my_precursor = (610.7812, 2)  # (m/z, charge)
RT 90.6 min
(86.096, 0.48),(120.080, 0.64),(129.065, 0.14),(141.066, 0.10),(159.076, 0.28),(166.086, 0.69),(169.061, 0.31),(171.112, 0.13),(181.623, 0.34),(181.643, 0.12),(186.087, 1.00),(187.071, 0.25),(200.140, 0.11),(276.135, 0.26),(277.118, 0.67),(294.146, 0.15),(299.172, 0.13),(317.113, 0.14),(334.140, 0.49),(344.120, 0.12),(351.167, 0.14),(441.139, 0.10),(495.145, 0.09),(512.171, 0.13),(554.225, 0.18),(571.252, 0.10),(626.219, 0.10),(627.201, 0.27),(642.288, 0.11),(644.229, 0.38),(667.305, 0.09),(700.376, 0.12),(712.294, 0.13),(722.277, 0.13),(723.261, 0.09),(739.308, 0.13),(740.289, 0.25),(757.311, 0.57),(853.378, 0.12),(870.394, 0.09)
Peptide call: DAGGDNNLIGQF (confidence 99%)
Modified residues: none
Chemical formula: C51H77N15O20
Calculated monoisotopic mass: 1219.5469 Da
Backbone bonds with an ion: 6 of 11
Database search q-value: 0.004
Precursor neutral mass: 1219.548 Da
Termini: one end was not made by the enzyme
Residues the ladder does not order: D1-A2, G3-N7
What each peak is: 186.087 is internal GQ, 166.086 is y1, 277.118 is y2-NH3, 120.080 is immonium F, 757.311 is b8, 334.140 is y3-NH3, 86.096 is immonium L/I, 644.229 is b7, 169.061 is b2-H2O, 159.076 is a2, 627.201 is b7-NH3, 276.135 is y2-H2O, 187.071 is b2, 740.289 is b8-NH3, 294.146 is y2, 129.065 is internal AG, 351.167 is y3, 299.172 is internal IGQ, 512.171 is b6-H2O, 171.112 is internal IG, 739.308 is b8-H2O, 853.378 is b9-NH3, 344.120 is internal DNN, 626.219 is b7-H2O, 870.394 is b9

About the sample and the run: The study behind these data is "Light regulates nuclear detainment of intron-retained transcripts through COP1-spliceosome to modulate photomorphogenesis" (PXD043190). The sample derives from Arabidopsis thaliana. The digest was prepared with trypsin. MS2 spectra: HCD, acquired on Orbitrap Fusion.